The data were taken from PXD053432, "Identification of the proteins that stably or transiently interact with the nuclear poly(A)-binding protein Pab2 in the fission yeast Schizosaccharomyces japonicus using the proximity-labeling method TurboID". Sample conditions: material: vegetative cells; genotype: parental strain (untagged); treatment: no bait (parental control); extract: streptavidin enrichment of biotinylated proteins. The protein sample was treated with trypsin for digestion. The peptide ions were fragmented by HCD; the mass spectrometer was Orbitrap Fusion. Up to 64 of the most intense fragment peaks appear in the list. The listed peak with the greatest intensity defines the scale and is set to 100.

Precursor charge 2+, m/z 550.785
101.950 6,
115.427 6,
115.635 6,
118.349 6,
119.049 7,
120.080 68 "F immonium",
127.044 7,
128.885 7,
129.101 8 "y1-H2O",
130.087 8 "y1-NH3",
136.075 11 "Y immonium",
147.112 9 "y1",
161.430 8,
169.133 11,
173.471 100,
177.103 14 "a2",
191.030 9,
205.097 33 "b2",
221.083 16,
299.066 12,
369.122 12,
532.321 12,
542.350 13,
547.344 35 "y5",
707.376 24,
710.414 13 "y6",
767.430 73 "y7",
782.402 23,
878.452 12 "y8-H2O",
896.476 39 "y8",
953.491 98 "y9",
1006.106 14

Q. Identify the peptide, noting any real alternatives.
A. FGEGYSSLLK
P(correct): 0.99

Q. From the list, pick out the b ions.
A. b2.

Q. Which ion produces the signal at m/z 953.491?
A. m/z 953.491 is labelled y9, which refers to the last 9 residues (GEGYSSLLK), charge 1+.

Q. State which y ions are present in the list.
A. y1, y5, y6, y7, y8 and y9.